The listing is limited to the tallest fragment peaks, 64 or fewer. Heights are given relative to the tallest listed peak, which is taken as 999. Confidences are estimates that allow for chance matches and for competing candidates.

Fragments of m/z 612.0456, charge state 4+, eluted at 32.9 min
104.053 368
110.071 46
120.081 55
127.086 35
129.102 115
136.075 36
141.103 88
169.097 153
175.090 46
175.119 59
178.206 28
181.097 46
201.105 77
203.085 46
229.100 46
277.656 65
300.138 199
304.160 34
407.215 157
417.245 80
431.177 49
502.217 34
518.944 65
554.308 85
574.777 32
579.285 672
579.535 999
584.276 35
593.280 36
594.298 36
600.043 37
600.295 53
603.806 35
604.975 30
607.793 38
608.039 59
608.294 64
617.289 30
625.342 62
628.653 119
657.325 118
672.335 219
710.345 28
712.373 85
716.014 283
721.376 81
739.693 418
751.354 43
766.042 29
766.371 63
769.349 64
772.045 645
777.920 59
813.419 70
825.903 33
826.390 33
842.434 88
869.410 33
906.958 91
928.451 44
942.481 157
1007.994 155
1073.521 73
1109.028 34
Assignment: MPAMMAEELKKEQDTSAHLER 99%
Modifications: none
Explained intensity: 88%
Cleavages seen: 19 of 20
Residues the ladder does not order: E12-Q13
Peaks accounted for:
* 175.119 = y1
* 304.160 = y2
* 417.245 = y3
* 554.308 = y4
* 277.656 = y4^2
* 625.342 = y5
* 712.373 = y6
* 813.419 = y7
* 407.215 = y7^2
* 928.451 = y8
* 593.280 = y10^2
* 657.325 = y11^2
* 721.376 = y12^2
* 777.920 = y13^2
* 518.944 = y13^3
* 842.434 = y14^2
* 906.958 = y15^2
* 604.975 = y15^3
* 942.481 = y16^2
* 628.653 = y16^3
* 1007.994 = y17^2
* 672.335 = y17^3
* 1073.521 = y18^2
* 716.014 = y18^3
* 1109.028 = y19^2
* 739.693 = y19^3
* 772.045 = y20^3
* 579.285 = y20^4
* 229.100 = b2
* 300.138 = b3
* 431.177 = b4
* 584.276 = y10-H2O^2
* 201.105 = a2
* 607.793 = precursor-NH3^4
* 141.103 = PA-CO internal
* 169.097 = PA internal
* 175.090 = AM-CO internal
* 203.085 = AM internal
* 502.217 = PAMMA internal
* 104.053 = immonium M
* 110.071 = immonium H
* 579.535 = y20^4 isotope
* 608.039 = precursor-NH3^4 isotope
* 608.294 = precursor-NH3^4 2nd isotope

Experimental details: Recorded for this sample: run type: standard; material: synthetic tryptic peptide pool. The fragmentation method was HCD, and the measurements were made on Orbitrap Fusion ETD. No biological sample was used; the peptides were synthesised.